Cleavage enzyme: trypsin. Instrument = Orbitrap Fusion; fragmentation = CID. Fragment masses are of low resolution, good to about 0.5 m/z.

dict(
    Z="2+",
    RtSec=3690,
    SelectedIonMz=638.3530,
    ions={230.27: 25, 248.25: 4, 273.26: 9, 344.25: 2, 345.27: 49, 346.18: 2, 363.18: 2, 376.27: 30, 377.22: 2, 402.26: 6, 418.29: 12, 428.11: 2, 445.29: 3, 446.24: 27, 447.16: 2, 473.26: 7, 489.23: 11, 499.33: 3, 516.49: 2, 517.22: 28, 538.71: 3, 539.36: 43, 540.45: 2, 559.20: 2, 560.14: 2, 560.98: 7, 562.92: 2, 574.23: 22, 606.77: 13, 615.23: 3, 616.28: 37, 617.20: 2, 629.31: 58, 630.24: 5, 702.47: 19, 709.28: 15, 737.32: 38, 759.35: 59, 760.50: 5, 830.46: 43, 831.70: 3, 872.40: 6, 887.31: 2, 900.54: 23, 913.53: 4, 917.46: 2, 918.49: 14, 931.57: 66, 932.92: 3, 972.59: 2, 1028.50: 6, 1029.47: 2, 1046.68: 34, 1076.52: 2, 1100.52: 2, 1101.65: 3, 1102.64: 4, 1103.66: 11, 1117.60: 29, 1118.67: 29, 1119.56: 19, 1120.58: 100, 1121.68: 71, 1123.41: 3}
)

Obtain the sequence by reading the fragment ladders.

The precursor, m/z 638.3530 with charge state 2+, has neutral mass 1274.691 Da.

y series read C-terminus first; origin at water plus a proton (19.018):
y1 376.27: +357.25 = K(+229.16)
y2 539.36: +163.09 = Y
y3 702.47: +163.11 = Y
y4 759.35: +56.88 = G
y5 830.46: +71.11 = A
y6 931.57: +101.11 = T
Subtracting the last y ion from MH+: 344.13 = D with the terminal +229.16

Stepping through the b ions from the N-terminus, beginning from a proton (1.007):
b1 345.27: +344.26 = D with the terminal +229.16
b2 446.24: +100.97 = T
b3 517.22: +70.98 = A
b4 574.23: +57.01 = G
b5 737.32: +163.09 = Y
b6 900.54: +163.22 = Y
(MH+ - H2O) less the final b ion: 357.15 = K(+229.16)

The match is the peptide (tmt)-DTAGYYK(tmt). Its calculated mass is 1274.691 Da.

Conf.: almost certain
Annotated peaks:
* 345.27 = b1
* 376.27 = y1
* 377.22 = y1 isotope
* 418.29 = a2
* 446.24 = b2
* 447.16 = b2 isotope
* 489.23 = a3
* 499.33 = b3-H2O
* 517.22 = b3
* 539.36 = y2
* 540.45 = y2 isotope
* 574.23 = b4
* 629.31 = precursor-H2O 2+
* 702.47 = y3
* 709.28 = a5
* 737.32 = b5
* 759.35 = y4
* 760.50 = y4 isotope
* 830.46 = y5
* 872.40 = a6
* 900.54 = b6
* 913.53 = y6-H2O
* 931.57 = y6